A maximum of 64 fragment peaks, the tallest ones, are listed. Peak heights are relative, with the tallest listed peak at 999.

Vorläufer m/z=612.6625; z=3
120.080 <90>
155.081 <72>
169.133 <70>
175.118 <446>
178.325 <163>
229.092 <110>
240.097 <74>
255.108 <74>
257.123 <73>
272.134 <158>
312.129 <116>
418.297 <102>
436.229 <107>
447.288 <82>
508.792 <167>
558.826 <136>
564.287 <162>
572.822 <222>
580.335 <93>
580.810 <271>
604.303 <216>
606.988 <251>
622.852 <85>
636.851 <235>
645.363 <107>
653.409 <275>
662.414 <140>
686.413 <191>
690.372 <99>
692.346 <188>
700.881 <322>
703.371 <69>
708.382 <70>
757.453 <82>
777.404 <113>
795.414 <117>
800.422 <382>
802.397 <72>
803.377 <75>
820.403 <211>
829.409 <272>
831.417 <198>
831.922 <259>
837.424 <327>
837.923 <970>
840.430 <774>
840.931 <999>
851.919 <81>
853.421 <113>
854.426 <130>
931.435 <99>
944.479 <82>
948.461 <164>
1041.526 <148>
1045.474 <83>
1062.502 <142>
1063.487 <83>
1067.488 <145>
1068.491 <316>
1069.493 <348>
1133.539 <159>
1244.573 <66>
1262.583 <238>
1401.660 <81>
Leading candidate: [+304.2071]-LREANQQQQFNR
Certainty: confident
PTMs: a TMTpro tag on the N-terminus; Calculated mass: 1834.9723 Da; Explained intensity: 33%; Taxon: Homo sapiens; Precursor neutral mass: 1834.966 Da; Order not fixed by the main ion series: F10-N11
Fragment annotation:
ion	m/z
y1	175.118
b9^2+	700.881
parent-NH3^3+	606.988
y10	1262.583
b8^2+	636.851
b7^2+	572.822
y6	820.403
b3-NH3	686.413
y5	692.346
b6^2+	508.792
y7	948.461
y4	564.287
y9	1133.539
y2-NH3	272.134
y8	1062.502
y3	436.229
b1	418.297
y7-NH3	931.435
imm. F	120.080
y8-NH3	1045.474
b4-NH3	757.453
y11-NH3	1401.660
y6-NH3	803.377
y10-H2O	1244.573
Probably mixed in: [+304.2071]-AASSSSPGSPVASSPSR (3+, m/z 612.65): b2 447.288, y6 604.303, y7 703.371, b5 708.382, b6 795.414, y8 800.422, y10 944.479, y11 1041.526

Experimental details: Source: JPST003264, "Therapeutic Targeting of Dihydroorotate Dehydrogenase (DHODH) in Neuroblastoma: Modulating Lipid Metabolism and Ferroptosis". The sample was taken from Homo sapiens. Cells lysed in SDC/SLS phase-transfer buffer, reduced, alkylated, Lys-C/trypsin digested, TMTpro 18-plex labelled, pooled, high-pH reversed-phase fractionated into 8 fractions; nano-LC C18 50 min gradient, Orbitrap Fusion Lumos DDA HCD MS2. Sample details: strain: SK-N-BE(2)C; material: cells; medium: DMEM with 10% fetal bovine serum; mixed conditions: Regorafenib vs DMSO vehicle, DHODH shRNA knockdown vs LacZ control; fraction: fraction 7. The sample was digested using trypsin. Data were collected with HCD fragmentation on Orbitrap Fusion Lumos.